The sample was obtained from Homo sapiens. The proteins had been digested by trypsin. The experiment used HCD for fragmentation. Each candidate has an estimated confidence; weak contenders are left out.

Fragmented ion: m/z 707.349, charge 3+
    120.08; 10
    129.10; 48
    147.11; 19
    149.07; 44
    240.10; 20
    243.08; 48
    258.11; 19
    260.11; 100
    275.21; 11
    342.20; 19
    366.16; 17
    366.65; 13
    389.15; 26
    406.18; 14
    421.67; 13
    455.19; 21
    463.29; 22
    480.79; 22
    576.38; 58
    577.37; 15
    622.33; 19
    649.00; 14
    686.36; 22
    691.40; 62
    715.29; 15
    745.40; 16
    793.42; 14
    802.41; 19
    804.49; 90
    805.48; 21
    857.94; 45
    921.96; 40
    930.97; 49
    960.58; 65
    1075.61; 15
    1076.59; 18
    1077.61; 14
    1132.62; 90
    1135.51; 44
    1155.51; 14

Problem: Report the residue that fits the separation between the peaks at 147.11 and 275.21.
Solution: The two peaks differ by 128.10; this matches lysine (K), residue mass 128.09.

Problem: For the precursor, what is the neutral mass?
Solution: Using (m/z − 1.00728) × 3, the mass is 2119.025 Da.

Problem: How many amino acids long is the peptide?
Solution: 19 residues.

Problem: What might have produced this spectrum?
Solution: MQEQNTQQGDGVLDLSTKK
How sure: 99%
Also possible: -

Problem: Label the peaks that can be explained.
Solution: y1-H2O 129.10, y1 147.11, QE-H2O internal 240.10, b2-NH3 243.08, QE internal 258.11, b2 260.11, y2 275.21, LDL internal 342.20, b3 389.15, y4 463.29, y9 2+ 480.79, y5 576.38, y12-NH3 2+ 622.33, y13-NH3 2+ 686.36, y6 691.40, y14 2+ 745.40, y15-H2O 2+ 793.42, y15 2+ 802.41, y7 804.49, y16-NH3 2+ 857.94, y17-H2O 2+ 921.96, y17 2+ 930.97, y9 960.58, y10 1075.61, y11 1132.62